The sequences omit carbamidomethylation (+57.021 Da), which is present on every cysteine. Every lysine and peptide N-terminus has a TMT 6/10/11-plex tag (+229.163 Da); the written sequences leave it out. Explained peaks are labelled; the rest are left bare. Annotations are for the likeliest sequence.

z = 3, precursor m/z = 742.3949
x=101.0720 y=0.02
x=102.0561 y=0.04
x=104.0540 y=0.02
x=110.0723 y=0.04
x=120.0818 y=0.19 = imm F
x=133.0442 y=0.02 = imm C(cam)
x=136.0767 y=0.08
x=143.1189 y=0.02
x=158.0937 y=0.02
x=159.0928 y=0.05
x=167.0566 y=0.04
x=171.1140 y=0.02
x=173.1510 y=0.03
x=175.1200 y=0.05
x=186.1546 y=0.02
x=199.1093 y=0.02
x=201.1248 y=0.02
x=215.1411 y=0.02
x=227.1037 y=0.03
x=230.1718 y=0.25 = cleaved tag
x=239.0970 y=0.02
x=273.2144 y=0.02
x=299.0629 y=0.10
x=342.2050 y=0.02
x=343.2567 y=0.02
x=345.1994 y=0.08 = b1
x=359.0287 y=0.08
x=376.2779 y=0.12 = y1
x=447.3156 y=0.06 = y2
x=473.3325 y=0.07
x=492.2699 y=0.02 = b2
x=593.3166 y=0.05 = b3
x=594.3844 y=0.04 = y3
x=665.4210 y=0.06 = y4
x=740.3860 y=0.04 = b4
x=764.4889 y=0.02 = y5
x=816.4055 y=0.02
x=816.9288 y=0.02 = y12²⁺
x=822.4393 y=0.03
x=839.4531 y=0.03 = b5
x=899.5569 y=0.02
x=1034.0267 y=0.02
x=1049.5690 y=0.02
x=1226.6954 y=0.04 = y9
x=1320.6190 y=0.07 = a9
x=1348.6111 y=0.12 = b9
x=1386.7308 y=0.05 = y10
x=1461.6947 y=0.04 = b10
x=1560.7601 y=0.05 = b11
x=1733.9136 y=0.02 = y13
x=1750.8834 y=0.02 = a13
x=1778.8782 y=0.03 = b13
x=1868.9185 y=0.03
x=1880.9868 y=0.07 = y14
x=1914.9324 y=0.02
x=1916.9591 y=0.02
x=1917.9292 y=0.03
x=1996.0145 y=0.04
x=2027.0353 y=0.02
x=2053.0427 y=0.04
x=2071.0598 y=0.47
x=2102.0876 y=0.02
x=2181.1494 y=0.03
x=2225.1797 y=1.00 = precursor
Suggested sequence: DFTFVCPTEIVAFAK plus a sodium ion in place of a proton (+21.982 Da), site not determined, 0.90
Protein: Alkyl hydroperoxide reductase C (H16_A1460, Q0KBM6); Protein positions: 52-66

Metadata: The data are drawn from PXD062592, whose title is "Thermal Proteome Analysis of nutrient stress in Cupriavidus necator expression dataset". Species of origin: Cupriavidus necator H16. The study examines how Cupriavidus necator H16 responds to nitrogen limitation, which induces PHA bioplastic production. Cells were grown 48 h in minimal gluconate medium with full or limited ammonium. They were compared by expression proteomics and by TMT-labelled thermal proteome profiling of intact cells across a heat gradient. Experimental condition: strain: H16; material: cells. Protein digestion was performed with trypsin. The spectra were recorded on Q Exactive. The peak lists were processed by MaxQuant, which moves fragments of known charge to their 1+ m/z.